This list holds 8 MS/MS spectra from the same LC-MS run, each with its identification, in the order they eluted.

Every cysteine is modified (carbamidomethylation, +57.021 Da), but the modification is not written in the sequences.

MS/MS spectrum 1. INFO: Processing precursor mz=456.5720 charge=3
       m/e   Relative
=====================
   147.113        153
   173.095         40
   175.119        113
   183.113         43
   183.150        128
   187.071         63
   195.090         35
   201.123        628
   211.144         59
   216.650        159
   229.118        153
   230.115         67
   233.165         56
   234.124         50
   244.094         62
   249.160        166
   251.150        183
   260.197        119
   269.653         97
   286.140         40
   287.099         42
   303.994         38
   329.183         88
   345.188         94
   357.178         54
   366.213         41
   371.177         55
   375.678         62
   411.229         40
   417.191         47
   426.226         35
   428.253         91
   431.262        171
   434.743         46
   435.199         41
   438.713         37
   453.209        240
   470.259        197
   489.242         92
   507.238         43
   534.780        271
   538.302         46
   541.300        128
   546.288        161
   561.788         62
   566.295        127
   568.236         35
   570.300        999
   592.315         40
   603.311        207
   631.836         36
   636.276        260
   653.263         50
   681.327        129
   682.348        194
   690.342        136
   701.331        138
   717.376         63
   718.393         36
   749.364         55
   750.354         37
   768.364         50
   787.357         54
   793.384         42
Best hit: DLAEAHREALSR, 99%
PTMs: none; Explained intensity: 38%; Source protein: 26S proteasome non-ATPase regulatory subunit 9 (PSMD9, Q3SZ19); Taxon: Bos taurus; Neutral mass: 1366.694 Da
Annotation: [(175.119, "y1"), (201.123, "a2"), (229.118, "b2"), (366.213, "y6(2+)"), (426.226, "y7-17(2+)"), (434.743, "y7(2+)"), (453.209, "b8-17(2+)"), (470.259, "y8(2+)"), (534.780, "y9(2+)"), (561.788, "y10-17(2+)"), (570.300, "y10(2+)")]

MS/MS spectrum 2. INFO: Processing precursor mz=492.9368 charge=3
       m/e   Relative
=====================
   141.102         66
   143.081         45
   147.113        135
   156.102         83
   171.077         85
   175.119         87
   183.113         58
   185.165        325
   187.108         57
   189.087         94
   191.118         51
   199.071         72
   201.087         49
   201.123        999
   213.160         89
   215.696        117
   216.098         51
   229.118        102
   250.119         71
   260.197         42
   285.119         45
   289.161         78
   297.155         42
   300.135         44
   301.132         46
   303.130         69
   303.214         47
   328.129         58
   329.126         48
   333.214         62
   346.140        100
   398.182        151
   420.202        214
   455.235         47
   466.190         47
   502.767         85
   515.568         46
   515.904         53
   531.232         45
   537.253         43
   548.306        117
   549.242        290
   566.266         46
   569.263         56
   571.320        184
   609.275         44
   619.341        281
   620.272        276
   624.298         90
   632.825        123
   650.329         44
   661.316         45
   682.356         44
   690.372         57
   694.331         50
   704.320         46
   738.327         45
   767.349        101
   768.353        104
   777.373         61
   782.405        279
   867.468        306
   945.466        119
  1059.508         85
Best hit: VLPYHPAQPGQAAK, 90%
PTMs: none; Explained intensity: 36%; Source protein: Hexosyltransferase (CHPF, E1BMM8); Taxon: Bos taurus; Neutral mass: 1475.789 Da
Annotation: [(147.113, "y1"), (185.165, "a2"), (201.123, "y2-17"), (213.160, "b2"), (297.155, "int PAQ"), (398.182, "int PYH"), (502.767, "y10(2+)"), (571.320, "y6"), (632.825, "y12(2+)"), (682.356, "y7-17"), (694.331, "int PYHPAQ"), (867.468, "y9")]

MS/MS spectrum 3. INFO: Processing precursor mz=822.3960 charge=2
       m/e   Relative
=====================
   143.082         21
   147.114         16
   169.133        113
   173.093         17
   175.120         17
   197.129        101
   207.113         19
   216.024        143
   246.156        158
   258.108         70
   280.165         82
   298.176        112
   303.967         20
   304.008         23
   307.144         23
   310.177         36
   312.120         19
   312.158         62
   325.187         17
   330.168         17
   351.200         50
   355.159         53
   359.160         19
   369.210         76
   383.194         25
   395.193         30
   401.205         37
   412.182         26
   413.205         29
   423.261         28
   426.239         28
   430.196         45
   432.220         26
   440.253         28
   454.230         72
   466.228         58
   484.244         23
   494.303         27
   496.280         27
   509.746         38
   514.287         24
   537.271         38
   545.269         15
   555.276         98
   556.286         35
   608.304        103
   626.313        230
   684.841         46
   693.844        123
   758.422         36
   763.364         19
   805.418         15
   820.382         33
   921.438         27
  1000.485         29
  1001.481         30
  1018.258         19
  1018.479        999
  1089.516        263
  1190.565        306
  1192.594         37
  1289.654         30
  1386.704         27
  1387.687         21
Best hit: AADPVTAPTGTTEADAR, 99%
PTMs: none; Explained intensity: 79%; Source protein: Biorientation of chromosomes in cell division 1 like 1 (BOD1L1, A0AAA9T5M5); Taxon: Bos taurus; Neutral mass: 1642.777 Da
Annotation: [(143.082, "b2"), (169.133, "int PV-28"), (173.093, "int TA"), (175.120, "y1"), (197.129, "int PV"), (246.156, "y2"), (258.108, "b3"), (280.165, "int PVT-18"), (298.176, "int PVT"), (312.158, "int DPV"), (355.159, "b4"), (369.210, "int PVTA"), (383.194, "int ADPV"), (413.205, "int DPVT"), (432.220, "y4"), (454.230, "b5"), (509.746, "y10(2+)"), (537.271, "b6-18"), (545.269, "y11(2+)"), (555.276, "b6"), (608.304, "b7-18"), (626.313, "b7"), (684.841, "y14-18(2+)"), (693.844, "y14(2+)"), (763.364, "y7"), (820.382, "y8"), (921.438, "y9"), (1000.485, "y10-18"), (1001.481, "y10-18 iso1"), (1018.479, "y10"), (1089.516, "y11"), (1190.565, "y12"), (1289.654, "y13"), (1386.704, "y14")]

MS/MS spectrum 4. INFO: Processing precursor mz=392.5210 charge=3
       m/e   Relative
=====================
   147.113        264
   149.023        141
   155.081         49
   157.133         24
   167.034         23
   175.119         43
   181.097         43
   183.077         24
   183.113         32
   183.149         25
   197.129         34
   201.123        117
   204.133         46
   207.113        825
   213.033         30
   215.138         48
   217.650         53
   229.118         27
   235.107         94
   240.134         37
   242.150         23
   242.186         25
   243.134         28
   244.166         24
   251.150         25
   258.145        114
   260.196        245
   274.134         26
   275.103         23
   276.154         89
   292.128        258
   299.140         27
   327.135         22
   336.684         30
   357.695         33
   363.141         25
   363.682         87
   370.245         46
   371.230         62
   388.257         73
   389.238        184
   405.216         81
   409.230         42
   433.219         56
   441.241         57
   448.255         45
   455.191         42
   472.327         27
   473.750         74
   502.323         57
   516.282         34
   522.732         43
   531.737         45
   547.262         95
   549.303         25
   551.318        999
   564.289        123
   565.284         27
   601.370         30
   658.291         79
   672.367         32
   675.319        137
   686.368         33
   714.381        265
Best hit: IDTCHTPFGK, 90%
PTMs: only the fixed ones; Explained intensity: 11%; Source protein: DNA mismatch repair protein (MSH6, A0AAA9SZP1); Taxon: Bos taurus; Neutral mass: 1174.541 Da
Annotation: [(147.113, "y1"), (201.123, "a2"), (204.133, "y2"), (229.118, "b2"), (448.255, "y4"), (522.732, "y9-18(2+)"), (531.737, "y9(2+)"), (549.303, "y5"), (686.368, "y6")]

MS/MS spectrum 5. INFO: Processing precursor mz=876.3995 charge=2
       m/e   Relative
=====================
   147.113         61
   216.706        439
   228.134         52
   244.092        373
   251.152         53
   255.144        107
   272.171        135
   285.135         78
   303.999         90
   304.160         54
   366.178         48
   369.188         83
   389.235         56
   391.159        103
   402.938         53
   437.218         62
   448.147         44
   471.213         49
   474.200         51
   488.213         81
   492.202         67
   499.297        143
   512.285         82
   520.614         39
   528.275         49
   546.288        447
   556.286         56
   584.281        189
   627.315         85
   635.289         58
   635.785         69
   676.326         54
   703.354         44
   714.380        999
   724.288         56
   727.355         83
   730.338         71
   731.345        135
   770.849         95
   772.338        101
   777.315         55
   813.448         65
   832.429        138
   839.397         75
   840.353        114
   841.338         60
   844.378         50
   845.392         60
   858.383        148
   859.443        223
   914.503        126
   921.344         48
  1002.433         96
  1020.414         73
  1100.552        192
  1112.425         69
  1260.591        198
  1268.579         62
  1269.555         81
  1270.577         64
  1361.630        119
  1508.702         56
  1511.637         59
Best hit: DQFTCGETVPAPSTNK, 99%
PTMs: only the fixed ones; Explained intensity: 43%; Source protein: Diphthamide biosynthesis protein 3 (DPH3, Q1LZC9); Taxon: Bos taurus; Neutral mass: 1750.784 Da
Annotation: [(147.113, "y1"), (244.092, "b2"), (391.159, "b3"), (448.147, "int TCGE"), (474.200, "b4-18"), (492.202, "b4"), (528.275, "y5-18"), (546.288, "y5"), (714.380, "y7"), (813.448, "y8"), (914.503, "y9"), (921.344, "b8-18"), (1020.414, "b9-18"), (1100.552, "y11"), (1260.591, "y12"), (1361.630, "y13"), (1508.702, "y14")]

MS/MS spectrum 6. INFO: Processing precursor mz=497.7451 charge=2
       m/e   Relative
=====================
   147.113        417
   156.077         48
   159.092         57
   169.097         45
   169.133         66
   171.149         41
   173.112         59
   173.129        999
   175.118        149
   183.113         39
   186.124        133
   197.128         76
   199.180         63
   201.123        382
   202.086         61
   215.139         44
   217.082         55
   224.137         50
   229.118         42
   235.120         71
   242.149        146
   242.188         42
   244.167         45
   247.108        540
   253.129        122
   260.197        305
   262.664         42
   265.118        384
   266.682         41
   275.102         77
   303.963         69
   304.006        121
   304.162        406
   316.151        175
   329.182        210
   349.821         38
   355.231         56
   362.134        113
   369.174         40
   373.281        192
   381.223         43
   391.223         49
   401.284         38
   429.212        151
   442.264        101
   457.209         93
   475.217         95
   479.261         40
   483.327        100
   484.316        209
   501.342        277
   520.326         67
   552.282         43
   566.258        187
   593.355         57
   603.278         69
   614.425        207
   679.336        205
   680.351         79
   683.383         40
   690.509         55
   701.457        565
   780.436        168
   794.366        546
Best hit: SLDIFDER, 98%
PTMs: none; Explained intensity: 32%; Source protein: Cyclin Y like 1 (CCNYL1, E1BBI6); Taxon: Bos taurus; Neutral mass: 993.476 Da
Annotation: [(173.129, "a2"), (175.118, "y1"), (183.113, "b2-18"), (201.123, "b2"), (304.162, "y2"), (316.151, "b3"), (566.258, "y4"), (679.336, "y5"), (794.366, "y6")]

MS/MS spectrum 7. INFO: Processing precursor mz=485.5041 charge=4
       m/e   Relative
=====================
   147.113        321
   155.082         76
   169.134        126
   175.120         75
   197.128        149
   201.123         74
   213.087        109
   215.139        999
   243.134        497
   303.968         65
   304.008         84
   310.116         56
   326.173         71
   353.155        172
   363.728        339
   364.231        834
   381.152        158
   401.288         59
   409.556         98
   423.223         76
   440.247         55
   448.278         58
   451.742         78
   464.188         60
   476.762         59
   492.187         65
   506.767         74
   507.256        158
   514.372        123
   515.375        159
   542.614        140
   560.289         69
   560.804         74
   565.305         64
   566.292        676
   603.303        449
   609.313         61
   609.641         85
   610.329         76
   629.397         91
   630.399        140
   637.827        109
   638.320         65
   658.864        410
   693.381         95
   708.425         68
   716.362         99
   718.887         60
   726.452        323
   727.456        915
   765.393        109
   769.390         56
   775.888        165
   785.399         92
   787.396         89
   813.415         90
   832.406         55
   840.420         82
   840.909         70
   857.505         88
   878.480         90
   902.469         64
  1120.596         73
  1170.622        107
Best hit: LEAGDHPVELLARDFEK, 99%
PTMs: none; Explained intensity: 39%; Source protein: SPARC (SPARC, P13213); Taxon: Bos taurus; Neutral mass: 1937.987 Da
Annotation: [(147.113, "y1"), (215.139, "a2"), (243.134, "b2"), (310.116, "int GDH"), (326.173, "int PVE"), (381.152, "int AGDH"), (423.223, "y3"), (542.614, "y14(3+)"), (560.804, "y9(2+)"), (566.292, "y15(3+)"), (609.313, "y16(3+)"), (610.329, "y10(2+)"), (658.864, "y11(2+)"), (718.887, "y12-17(2+)"), (765.393, "y6"), (813.415, "y14(2+)"), (840.420, "y15-17(2+)"), (878.480, "y7"), (1120.596, "y9")]

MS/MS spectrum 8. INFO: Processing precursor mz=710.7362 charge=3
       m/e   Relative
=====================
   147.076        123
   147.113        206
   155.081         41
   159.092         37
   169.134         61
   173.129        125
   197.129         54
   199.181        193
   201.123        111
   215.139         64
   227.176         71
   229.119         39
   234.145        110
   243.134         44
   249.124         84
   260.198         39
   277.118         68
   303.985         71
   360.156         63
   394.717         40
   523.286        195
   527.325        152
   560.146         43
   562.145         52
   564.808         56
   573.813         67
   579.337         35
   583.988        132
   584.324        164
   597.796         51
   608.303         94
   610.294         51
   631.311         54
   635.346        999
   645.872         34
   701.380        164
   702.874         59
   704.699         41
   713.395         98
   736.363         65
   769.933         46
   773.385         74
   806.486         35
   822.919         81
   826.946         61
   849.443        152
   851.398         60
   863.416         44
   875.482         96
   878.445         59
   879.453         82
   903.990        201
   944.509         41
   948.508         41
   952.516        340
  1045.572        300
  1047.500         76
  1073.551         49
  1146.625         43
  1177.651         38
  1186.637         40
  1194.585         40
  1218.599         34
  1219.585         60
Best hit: LIPGPNLENEPRIQAEVLK, 99%
PTMs: none; Explained intensity: 42%; Source protein: Protein GOLM2 (GOLM2, A2VE10); Taxon: Bos taurus; Neutral mass: 2129.187 Da
Annotation: [(147.113, "y1"), (199.181, "a2"), (227.176, "b2"), (260.198, "y2"), (527.325, "y9(2+)"), (608.303, "int PGPNLE"), (635.346, "y17(3+)"), (713.395, "y12(2+)"), (769.933, "y13(2+)"), (826.946, "y14(2+)"), (875.482, "y15(2+)"), (903.990, "y16(2+)"), (948.508, "b9"), (952.516, "y17(2+)")]

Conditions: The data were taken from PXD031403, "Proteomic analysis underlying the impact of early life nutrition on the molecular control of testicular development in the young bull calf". Organism of origin: Bos taurus. The enzyme used for digestion was trypsin. Precursors were fragmented using HCD; instrument: Q Exactive.